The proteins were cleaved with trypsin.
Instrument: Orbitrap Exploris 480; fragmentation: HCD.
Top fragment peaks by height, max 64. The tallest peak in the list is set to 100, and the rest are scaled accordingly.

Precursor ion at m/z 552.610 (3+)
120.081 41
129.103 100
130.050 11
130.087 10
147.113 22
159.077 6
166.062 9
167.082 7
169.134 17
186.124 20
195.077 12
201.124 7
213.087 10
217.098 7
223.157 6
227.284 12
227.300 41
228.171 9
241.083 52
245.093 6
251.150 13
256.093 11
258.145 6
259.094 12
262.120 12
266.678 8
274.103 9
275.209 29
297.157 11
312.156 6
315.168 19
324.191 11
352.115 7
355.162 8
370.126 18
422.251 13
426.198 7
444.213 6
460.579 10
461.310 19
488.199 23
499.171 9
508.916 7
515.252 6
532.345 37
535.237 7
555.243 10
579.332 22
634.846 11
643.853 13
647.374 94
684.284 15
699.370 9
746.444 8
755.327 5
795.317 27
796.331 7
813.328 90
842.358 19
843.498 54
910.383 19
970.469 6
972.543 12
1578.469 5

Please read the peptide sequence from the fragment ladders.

From precursor m/z 552.610 and charge 3+, the neutral mass comes to 1654.808 Da.

Starting from water plus a proton (19.018), the y series reads from the C-terminus:
y1 147.113: +128.095 = K
y2 275.209: +128.096 = K
y4 461.310: +186.101 = possibly S + V (order not shown)
y5 532.345: +71.035 = A
y6 647.374: +115.029 = D
y7 746.444: +99.070 = V
y8 843.498: +97.054 = P
y9 972.543: +129.045 = E
Last y -> MH+ (whole peptide): 683.27 = a gap, left open

Reading from the N-terminal end, the b series starts at a proton (1.007):
b? 241.083: +240.076 = a gap, left open
b? 370.126: +129.043 = E
b? 499.171: +129.045 = E
b? 684.284: +185.113 = possibly G + K (order not shown)
b? 813.328: +129.044 = E
b? 910.383: +97.055 = P

Partial sequence: [240.076 Da]EE[185.113 Da]EPVDA[186.101 Da]KK.

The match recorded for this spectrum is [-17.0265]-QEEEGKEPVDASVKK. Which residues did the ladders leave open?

240.076 Da is [-17.0265]-QE, whose residues add up to 240.075.
185.113 Da is GK, whose residues add up to 185.116.
186.101 Da is SV, whose residues add up to 186.100.
The peptide's calculated mass is 1654.805 Da.

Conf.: very high
Annotated peaks: y1 at 147.113; y2 at 275.209; y4 at 461.310; y5 at 532.345; y5++ at 266.678; y6 at 647.374; y6++ at 324.191; y7 at 746.444; y8 at 843.498; y8++ at 422.251; y9 at 972.543; y11++ at 579.332; y12++ at 643.853; b2 at 241.083; b3 at 370.126; b4 at 499.171; b6 at 684.284; b7 at 813.328; b8 at 910.383; y1-H2O at 129.103; y1-NH3 at 130.087; y12-H2O++ at 634.846; y13-H2O++ at 699.370; b3-H2O at 352.115; b7-H2O at 795.317; a2 at 213.087; int(AS) at 159.077; int(GK) at 186.124; int(VK) at 228.171; int(DAS-H2O) at 256.093; int(KE) at 258.145; int(EE) at 259.094; int(DAS) at 274.103; int(EGK-H2O) at 297.157; int(PVD) at 312.156; int(EGK) at 315.168; int(EEGK) at 444.213